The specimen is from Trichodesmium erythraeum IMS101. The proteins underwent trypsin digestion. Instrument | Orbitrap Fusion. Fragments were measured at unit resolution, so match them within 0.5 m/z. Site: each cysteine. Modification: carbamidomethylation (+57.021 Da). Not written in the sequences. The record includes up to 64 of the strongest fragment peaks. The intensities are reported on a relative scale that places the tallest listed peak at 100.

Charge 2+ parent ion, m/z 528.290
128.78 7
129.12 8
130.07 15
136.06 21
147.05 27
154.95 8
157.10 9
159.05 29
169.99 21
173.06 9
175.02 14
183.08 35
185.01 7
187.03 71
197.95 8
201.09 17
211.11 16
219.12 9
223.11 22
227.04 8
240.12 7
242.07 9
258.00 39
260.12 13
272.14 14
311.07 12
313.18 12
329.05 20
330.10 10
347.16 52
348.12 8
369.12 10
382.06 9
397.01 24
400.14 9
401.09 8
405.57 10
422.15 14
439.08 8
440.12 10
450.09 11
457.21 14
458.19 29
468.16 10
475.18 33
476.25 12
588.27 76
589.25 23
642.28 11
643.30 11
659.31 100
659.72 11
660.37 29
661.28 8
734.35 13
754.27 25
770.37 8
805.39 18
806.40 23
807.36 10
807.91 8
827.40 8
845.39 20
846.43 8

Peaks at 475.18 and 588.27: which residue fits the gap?
The spacing comes out at 113.09. That corresponds to leucine or isoleucine (L/I), residue mass 113.08.

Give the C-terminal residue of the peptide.
Lysine, K.

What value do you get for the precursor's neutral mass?
Subtract 1.00728 from the m/z and multiply the result by 2: 1054.565 Da.

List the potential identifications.
(-17.03)-QVGEALQSLK
Est. probability: 99%

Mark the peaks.
y1 = 147.05; a2 = 183.08; b2 = 211.11; a3 = 240.12; y2-H2O = 242.07; y2 = 260.12; y3 = 347.16; a4 = 369.12; b4 = 397.01; b5-H2O = 450.09; y4-H2O = 457.21; y4-NH3 = 458.19; b5 = 468.16; y4 = 475.18; y4 M+1 = 476.25; y5 = 588.27; y5 M+1 = 589.25; y6-NH3 = 642.28; y6 = 659.31; y7-H2O = 770.37; y8-H2O = 827.40; y8 = 845.39; y8 M+1 = 846.43

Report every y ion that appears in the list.
y1, y2, y3, y4, y5, y6 and y8.

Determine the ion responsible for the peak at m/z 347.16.
m/z 347.16 is y3: the last 3 residues (SLK), charge 1+.

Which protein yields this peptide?
Phosphoglycerate mutase (Tery_2181, Q113B2), residues 40 to 49.

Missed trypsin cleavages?
No missed sites.